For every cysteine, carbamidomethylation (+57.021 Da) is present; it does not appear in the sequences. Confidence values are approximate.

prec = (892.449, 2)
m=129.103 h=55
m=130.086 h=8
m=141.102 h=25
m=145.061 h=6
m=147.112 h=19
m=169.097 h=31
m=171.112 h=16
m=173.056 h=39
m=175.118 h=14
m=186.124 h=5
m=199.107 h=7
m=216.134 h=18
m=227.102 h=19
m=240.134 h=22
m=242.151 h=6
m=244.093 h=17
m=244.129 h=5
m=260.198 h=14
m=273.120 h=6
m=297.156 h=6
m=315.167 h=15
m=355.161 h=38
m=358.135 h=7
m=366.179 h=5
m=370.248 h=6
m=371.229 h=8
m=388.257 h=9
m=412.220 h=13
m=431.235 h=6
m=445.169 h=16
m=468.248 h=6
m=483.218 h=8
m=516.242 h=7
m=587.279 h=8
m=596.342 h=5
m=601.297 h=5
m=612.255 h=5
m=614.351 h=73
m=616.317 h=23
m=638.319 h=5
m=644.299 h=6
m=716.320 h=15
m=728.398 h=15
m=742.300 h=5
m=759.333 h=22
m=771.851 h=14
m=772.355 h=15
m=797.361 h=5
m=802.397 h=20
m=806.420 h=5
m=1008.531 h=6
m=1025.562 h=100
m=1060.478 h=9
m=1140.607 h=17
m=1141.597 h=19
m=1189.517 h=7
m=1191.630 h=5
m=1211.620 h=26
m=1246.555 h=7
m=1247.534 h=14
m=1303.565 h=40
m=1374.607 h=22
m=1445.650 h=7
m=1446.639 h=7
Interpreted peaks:
mz,ion
129.103,y1-H2O
130.086,y1-NH3
145.061,a1
147.112,y1
173.056,b1
199.107,PE-CO internal
216.134,SK internal
227.102,PE internal
242.151,QL internal
244.093,b2
260.198,y2
273.120,ANS internal
315.167,KAD internal
355.161,PEQ internal
358.135,b3
370.248,y3-H2O
371.229,y3-NH3
388.257,y3
412.220,KADP internal
445.169,b4
468.248,PEQL internal
596.342,y5-H2O
614.351,y5
638.319,PSLNPE internal
644.299,b6
728.398,y6
742.300,b7-NH3
759.333,b7
806.420,y15++
1008.531,y9-NH3
1025.562,y9
1211.620,y11
Peptide call: (carb)-EANSKADPSLNPEQLK
ID confidence: 99%
Modifications: carbamylation on the N-terminus | Molecular formula: C74H122N22O29 | Calculated mass: 1782.8748 Da | Bonds covered: 12 of 15

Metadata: The sample was obtained from Homo sapiens. Sample conditions: material: lung tissue; clinical group: lung squamous cell carcinoma tumor; method: label-free LC-MS/MS, Q Exactive, basic reversed-phase fractionation; fraction: bRPLC fraction 01. Digestion enzyme: trypsin. Fragmentation technique: HCD.